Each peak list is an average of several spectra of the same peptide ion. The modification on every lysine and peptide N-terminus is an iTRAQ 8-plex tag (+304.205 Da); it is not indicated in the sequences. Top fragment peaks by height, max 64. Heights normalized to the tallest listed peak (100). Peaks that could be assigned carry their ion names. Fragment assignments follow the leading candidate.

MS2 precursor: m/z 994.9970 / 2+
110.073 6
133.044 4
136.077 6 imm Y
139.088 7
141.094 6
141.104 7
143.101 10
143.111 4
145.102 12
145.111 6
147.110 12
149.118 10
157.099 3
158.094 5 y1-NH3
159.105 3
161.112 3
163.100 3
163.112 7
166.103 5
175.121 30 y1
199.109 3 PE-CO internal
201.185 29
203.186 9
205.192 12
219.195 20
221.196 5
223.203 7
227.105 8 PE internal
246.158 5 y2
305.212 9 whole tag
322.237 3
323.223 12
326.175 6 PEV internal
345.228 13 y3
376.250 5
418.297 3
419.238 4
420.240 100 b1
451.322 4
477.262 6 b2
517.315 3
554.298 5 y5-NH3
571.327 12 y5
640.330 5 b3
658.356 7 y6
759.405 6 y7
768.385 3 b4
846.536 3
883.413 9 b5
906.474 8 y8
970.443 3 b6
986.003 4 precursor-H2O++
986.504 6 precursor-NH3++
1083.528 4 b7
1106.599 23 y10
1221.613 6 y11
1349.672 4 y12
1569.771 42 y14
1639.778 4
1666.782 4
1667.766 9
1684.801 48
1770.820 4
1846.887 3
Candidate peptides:
1. N(+0.98)GYQDSLFTSPEVAR, 0.99
PTMs: deamidation on N1; Calculated mass: 1987.9794 Da; Bond coverage: 13 of 14; Species: Escherichia coli

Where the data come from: The biological source of the sample is Escherichia coli. Fragmentation technique: HCD.